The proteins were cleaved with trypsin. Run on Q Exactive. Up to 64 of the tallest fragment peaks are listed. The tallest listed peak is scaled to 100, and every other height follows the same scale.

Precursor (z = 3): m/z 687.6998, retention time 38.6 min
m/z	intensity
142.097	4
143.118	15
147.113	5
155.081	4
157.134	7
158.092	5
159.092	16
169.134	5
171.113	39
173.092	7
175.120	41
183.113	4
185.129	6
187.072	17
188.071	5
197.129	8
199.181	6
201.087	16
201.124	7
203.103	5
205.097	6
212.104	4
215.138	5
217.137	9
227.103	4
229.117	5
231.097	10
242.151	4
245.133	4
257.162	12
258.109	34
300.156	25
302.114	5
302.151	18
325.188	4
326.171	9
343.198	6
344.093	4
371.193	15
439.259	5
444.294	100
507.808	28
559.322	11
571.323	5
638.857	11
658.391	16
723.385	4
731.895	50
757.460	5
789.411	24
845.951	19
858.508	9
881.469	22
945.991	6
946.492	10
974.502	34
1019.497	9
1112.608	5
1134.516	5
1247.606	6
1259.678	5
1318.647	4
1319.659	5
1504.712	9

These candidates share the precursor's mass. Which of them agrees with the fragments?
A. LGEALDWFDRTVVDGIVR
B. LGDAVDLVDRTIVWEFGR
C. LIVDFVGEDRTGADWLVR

LGEALDWFDRTVVDGIVR, labeled A. The b and y ions that match come to 17 for A, 4 for B and 2 for C.

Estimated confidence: 99%
Fragment annotation:
mz,ion
175.120,y1
444.294,y4
559.322,y5
658.391,y6
757.460,y7
858.508,y8
507.808,y9(2+)
638.857,y11(2+)
731.895,y12(2+)
789.411,y13(2+)
845.951,y14(2+)
881.469,y15(2+)
945.991,y16(2+)
974.502,y17(2+)
171.113,b2
300.156,b3
371.193,b4
158.092,y1-NH3
257.162,y2-NH3
1112.608,y10-NH3
1259.678,y11-NH3
723.385,y12-NH3(2+)
143.118,a2
343.198,a4
157.134,internal-AL-CO
173.092,internal-EA-CO
183.113,internal-TV-H2O
185.129,internal-AL
187.072,internal-GE
201.087,internal-EA
201.124,internal-TV
229.117,internal-LD
258.109,internal-GEA
302.114,internal-DW
159.092,imm(W)
946.492,y16(2+) 13C